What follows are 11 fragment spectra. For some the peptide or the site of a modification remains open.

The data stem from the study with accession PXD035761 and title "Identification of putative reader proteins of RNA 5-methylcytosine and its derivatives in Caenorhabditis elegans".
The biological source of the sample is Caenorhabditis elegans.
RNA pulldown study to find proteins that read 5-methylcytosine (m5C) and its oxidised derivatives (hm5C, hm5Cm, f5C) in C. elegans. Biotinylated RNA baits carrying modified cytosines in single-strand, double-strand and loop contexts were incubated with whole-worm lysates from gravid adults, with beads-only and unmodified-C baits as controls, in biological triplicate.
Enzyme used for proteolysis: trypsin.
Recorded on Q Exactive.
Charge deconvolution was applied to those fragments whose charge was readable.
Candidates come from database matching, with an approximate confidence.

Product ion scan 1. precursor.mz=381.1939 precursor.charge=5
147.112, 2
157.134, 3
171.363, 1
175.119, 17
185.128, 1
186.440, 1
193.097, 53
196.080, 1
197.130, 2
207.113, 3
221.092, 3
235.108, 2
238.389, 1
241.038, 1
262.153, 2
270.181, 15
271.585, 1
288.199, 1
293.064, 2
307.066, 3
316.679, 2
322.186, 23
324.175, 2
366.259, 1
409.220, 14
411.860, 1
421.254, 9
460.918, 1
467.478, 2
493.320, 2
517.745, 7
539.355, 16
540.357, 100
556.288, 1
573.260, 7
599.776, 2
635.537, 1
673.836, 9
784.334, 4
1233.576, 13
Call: LAQHIHDRYPDFSFR
Estimated confidence: 90%
Share of listed intensity explained: 20%
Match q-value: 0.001
Assignments: 157.134 a2 | 175.119 y1 | 185.128 b2 | 322.186 y2 | 409.220 y3 | 556.288 y4 | 673.836 b11++

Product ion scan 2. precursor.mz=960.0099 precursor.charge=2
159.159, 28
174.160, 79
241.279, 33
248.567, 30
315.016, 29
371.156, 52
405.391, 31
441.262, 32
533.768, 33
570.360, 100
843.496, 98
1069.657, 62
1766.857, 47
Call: SETAADQFIITATPVVQK
Estimated confidence: 60%
Assignments: 371.156 b4-H2O | 570.360 y5 | 843.496 y8 | 1069.657 y10

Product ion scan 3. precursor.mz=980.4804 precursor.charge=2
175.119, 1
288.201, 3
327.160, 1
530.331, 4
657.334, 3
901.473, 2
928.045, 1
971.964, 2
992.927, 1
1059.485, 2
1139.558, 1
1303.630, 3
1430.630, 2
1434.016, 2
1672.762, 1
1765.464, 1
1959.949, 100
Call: KREGADWTDQQDLELR
Estimated confidence: 90%
Share of listed intensity explained: 94%
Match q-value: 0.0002
Assignments: 175.119 y1 | 288.201 y2 | 530.331 y4 | 657.334 b6 | 901.473 y7 | 971.964 p-NH3++ | 1059.485 b9 | 1303.630 y10 | 1430.630 b12 | 1672.762 b14 | 1959.949 p

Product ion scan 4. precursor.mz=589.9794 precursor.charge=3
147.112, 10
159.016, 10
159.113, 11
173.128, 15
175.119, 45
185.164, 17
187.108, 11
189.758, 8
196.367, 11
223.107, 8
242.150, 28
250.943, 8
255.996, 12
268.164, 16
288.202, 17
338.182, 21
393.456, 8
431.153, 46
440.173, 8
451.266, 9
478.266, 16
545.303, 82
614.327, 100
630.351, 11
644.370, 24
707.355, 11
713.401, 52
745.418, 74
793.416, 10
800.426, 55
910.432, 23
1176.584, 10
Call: IQLTHDDSITVQELR
Estimated confidence: 99%
Share of listed intensity explained: 39%
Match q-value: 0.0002
Assignments: 175.119 y1 | 242.150 b2 | 288.202 y2 | 545.303 y4 | 644.370 y5 | 707.355 y12++ | 745.418 y6 | 910.432 b8

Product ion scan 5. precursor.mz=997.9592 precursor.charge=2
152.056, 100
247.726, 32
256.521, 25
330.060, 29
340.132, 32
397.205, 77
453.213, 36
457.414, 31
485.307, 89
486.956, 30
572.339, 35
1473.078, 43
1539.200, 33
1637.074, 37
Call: [Gln->pyro-Glu]-QMPLADFTDGSNYSPIQK
Estimated confidence: 60%
Assignments: 340.132 b3 | 397.205 int. PLAD | 453.213 b4 | 485.307 y4 | 572.339 y5

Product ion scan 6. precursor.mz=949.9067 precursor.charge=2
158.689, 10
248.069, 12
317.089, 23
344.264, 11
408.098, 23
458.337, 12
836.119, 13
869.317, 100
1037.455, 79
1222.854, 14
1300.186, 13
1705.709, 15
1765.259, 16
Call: SC[Carbamidomethyl]C[Carbamidomethyl]IQNVSNLDTC[Carbamidomethyl]EAK
Estimated confidence: 60%
Assignments: 248.069 b2 | 408.098 b3 | 1037.455 y9

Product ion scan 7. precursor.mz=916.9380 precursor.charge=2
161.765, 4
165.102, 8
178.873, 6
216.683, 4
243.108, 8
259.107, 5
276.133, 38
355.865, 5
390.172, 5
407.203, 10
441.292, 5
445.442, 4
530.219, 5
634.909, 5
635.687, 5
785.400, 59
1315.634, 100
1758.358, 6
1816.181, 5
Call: FQNQPSTSSAPPDTVEK
Estimated confidence: 90%
Share of listed intensity explained: 75%
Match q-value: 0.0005
Assignments: 243.108 int. QN | 259.107 b2-NH3 | 276.133 b2 | 390.172 b3 | 785.400 y7 | 1315.634 y13

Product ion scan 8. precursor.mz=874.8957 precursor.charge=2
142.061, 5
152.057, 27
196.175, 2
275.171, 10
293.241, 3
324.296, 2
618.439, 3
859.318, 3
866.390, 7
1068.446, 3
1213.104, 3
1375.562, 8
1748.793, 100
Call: NFDSDRFADSGYVGAK
Estimated confidence: 60%
Assignments: 275.171 y3 | 866.390 p-NH3++ | 1068.446 b9 | 1375.562 b12 | 1748.793 p

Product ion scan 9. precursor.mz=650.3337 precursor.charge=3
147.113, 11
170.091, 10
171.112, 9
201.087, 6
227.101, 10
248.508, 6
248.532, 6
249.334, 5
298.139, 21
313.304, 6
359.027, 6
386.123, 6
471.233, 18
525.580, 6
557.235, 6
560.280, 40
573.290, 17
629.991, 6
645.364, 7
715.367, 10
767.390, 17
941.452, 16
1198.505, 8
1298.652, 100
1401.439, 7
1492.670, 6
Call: VAEVAPEAVAAPEAAPVDDK
Estimated confidence: 90%
Share of listed intensity explained: 33%
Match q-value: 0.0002
Assignments: 147.113 y1 | 171.112 b2 | 298.139 int. APE | 471.233 y9++ | 573.290 y5 | 715.367 y7 | 767.390 b8 | 941.452 y9

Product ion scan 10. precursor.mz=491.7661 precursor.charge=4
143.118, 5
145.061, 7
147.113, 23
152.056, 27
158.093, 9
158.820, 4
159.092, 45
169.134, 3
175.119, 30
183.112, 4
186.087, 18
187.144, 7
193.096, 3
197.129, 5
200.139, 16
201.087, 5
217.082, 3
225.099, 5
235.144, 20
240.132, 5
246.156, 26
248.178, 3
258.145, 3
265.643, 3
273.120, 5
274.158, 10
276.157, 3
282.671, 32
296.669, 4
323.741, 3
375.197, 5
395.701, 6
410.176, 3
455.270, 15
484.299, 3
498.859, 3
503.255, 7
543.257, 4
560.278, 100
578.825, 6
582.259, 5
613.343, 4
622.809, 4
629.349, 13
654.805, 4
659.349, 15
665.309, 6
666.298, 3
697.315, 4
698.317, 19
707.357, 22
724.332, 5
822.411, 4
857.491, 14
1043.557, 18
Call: LRGQHDTLADQVEGLRR
Estimated confidence: 90%
Share of listed intensity explained: 23%
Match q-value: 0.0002
Assignments: 158.093 y1-NH3 | 175.119 y1 | 296.669 b5++ | 395.701 b7-H2O++ | 455.270 b4 | 484.299 y4-NH3 | 578.825 y10++ | 613.343 y5-NH3 | 629.349 y11++ | 707.357 b6 | 857.491 y7 | 1043.557 y9

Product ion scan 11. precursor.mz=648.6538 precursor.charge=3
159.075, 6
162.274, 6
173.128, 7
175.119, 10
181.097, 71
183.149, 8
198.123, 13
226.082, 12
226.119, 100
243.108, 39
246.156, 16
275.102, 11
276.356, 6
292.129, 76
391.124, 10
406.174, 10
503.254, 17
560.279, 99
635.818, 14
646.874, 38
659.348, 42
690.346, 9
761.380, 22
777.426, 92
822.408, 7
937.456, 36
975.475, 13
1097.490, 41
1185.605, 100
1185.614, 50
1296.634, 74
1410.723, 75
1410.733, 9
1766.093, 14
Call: YQNQPQPLDVAKDDANK
Estimated confidence: 90%
Share of listed intensity explained: 30%
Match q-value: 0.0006
Assignments: 275.102 b2-NH3 | 292.129 b2 | 406.174 b3 | 690.346 y6 | 761.380 y7 | 975.475 y9 | 1185.614 y11 | 1296.634 y12-NH3 | 1410.723 y13